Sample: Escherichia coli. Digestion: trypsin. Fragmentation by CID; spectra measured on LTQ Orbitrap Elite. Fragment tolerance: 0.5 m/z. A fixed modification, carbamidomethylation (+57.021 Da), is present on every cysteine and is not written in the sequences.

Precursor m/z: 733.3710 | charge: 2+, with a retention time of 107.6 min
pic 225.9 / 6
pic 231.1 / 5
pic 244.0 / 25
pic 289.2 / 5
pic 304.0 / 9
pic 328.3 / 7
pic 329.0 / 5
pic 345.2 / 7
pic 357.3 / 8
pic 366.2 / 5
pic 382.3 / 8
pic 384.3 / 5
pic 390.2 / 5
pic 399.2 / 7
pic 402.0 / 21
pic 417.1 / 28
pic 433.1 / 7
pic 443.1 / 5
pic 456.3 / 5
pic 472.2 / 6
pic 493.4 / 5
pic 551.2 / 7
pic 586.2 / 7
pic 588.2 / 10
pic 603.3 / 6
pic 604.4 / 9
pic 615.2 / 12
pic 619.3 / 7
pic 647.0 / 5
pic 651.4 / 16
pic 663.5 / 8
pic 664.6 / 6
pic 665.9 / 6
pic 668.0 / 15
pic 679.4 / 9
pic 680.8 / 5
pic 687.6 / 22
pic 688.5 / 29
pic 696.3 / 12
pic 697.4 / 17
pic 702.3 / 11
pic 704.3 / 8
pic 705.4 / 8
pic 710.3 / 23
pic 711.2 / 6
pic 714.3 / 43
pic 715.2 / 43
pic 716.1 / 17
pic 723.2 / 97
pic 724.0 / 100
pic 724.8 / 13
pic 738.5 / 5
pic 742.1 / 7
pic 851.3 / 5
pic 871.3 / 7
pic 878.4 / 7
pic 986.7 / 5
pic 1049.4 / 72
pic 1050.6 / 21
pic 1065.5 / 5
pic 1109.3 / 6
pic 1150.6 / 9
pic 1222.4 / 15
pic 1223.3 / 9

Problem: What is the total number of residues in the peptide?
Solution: The peptide is 13 residues long.

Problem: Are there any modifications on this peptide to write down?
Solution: The answer is no.

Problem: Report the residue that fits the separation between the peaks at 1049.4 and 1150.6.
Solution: The gap comes to 101.2. The residue that fits is threonine (T), residue mass 101.0.

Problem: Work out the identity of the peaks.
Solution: 244.0 [y2], 357.3 [y3], 651.4 [y5], 738.5 [y6], 851.3 [y7], 1049.4 [y9], 1150.6 [y10], 417.1 [b4], 615.2 [b6], 1109.3 [b10], 1222.4 [b11], 399.2 [b4-H2O], 710.3 [b7-H2O], 724.0 [prec-H2O 2+], 711.2 [b7-H2O isotope], 1050.6 [y9 isotope], 1223.3 [b11 isotope]

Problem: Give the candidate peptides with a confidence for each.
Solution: GEETPTLSYMLPK
Probability correct: 99%

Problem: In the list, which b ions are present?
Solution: b4, b6, b10 and b11.

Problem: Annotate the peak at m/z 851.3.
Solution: The ion y7 gives the peak at m/z 851.3; it corresponds to the last 7 residues (LSYMLPK), charge 1+.

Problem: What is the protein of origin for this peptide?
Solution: Ribonuclease E (rne, P21513), residues 492 to 504.

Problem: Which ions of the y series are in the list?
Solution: y2, y3, y5, y6, y7, y9 and y10.